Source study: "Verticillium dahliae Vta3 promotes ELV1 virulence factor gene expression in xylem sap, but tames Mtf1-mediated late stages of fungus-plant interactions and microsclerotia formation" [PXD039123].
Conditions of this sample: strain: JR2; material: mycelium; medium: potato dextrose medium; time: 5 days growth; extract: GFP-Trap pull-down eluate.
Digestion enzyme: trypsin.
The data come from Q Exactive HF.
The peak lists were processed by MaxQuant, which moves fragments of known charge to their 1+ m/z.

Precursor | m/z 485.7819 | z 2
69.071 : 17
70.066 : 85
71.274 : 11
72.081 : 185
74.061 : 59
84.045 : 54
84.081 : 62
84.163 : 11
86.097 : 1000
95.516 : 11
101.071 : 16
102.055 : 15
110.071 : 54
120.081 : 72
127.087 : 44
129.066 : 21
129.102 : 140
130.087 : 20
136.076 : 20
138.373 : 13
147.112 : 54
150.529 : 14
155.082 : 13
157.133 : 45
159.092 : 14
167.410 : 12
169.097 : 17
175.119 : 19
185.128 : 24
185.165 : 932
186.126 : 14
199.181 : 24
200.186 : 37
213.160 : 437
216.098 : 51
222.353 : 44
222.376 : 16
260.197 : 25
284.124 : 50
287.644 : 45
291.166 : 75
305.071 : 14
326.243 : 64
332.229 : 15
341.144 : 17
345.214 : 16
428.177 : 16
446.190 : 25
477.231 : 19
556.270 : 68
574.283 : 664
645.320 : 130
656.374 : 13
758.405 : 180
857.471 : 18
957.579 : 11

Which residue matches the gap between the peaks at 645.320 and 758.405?
The gap is 113.085, which matches leucine or isoleucine (L/I), residue mass 113.084.

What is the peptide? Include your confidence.
IVLAPGEGSK, probability 99%

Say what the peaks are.
imm(P) = 70.066; imm(V) = 72.081; imm(E-H2O) = 84.045; imm(K-NH3) = 84.081; imm(L/I) = 86.097; imm(E) = 102.055; internal-PG-CO = 127.087; y1-H2O = 129.102; y1-NH3 = 130.087; y1 = 147.112; internal-PG = 155.082; internal-LA-CO = 157.133; internal-AP = 169.097; internal-LA = 185.128; a2 = 185.165; b2 = 213.160; internal-PGE = 284.124; y6++ = 287.644; y3 = 291.166; b3 = 326.243; internal-PGEG = 341.144; internal-PGEGS = 428.177; y5 = 477.231; y6-H2O = 556.270; y6 = 574.283; y7 = 645.320; y8 = 758.405; y9 = 857.471

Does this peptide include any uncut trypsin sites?
Zero.

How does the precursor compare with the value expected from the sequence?
Against the calculated m/z of 485.7820, the error is -0.3 ppm.